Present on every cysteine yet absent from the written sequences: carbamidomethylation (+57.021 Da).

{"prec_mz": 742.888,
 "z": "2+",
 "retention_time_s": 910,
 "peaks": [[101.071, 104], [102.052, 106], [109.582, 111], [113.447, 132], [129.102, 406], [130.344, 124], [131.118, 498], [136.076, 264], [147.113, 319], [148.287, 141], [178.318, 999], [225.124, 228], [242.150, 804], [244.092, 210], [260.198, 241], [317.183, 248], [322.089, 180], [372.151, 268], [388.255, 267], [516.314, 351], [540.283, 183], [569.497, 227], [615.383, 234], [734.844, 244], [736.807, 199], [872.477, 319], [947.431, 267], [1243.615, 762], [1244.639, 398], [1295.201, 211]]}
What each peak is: y1 +K 147.113, y2 +L 260.198, y3 +Q 388.255, y4 +Q 516.314, y5 +V 615.383, y7 +EQ 872.477, y10 +DQQ 1243.615, b2 +IQ 242.150, y1-H2O 129.102, b2-NH3 225.124, internal QDQ 372.151, imm(Q) 101.071
Peptide matches:
#1 IQDQQEQVQQLK, 0.99
Modifications: none; Chemical formula: C62H105N19O23; Theoretical neutral mass: 1483.7631 Da; Cleavages seen: 7 of 11; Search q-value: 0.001; Precursor neutral mass: 1483.761 Da; Residues whose order the peaks leave open: I1-Q2, D3-Q5, E6-Q7

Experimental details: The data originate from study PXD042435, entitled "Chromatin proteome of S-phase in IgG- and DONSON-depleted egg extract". The sample analysed here came from Xenopus laevis. Sample details: material: egg extract replicating chromatin; fraction: band 04. Protease for the digest: trypsin. Spectra from Orbitrap Fusion Lumos.